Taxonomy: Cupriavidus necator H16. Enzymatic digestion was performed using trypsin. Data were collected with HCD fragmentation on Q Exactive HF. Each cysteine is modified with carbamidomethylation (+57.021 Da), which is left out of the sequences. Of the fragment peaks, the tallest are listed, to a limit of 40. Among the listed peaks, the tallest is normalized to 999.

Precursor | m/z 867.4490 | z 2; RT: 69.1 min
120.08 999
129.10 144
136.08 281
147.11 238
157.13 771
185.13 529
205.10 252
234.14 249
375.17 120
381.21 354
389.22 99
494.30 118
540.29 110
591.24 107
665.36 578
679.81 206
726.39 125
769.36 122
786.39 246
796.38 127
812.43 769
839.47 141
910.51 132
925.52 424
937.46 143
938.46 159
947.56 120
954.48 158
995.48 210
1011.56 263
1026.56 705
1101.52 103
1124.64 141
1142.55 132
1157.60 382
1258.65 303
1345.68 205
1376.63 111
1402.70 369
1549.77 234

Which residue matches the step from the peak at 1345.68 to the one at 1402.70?
That is a gap of 57.02, so it matches glycine (G) (residue mass 57.02).

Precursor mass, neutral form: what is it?
Result 1732.883 Da; calc: (m/z − 1.00728) × 2.

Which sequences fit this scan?
AIFGSTMTLFGNIFSK
Estimated probability: 99%

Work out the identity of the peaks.
147.11,y1
234.14,y2
381.21,y3
494.30,y4
665.36,y6
812.43,y7
925.52,y8
1026.56,y9
1157.60,y10
1258.65,y11
1345.68,y12
1402.70,y13
1549.77,y14
185.13,b2
389.22,b4
129.10,y1-H2O
157.13,a2
205.10,internal-FG
120.08,imm. F

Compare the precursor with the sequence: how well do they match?
Using the theoretical m/z of 867.4502, one obtains an error of -1.4 ppm.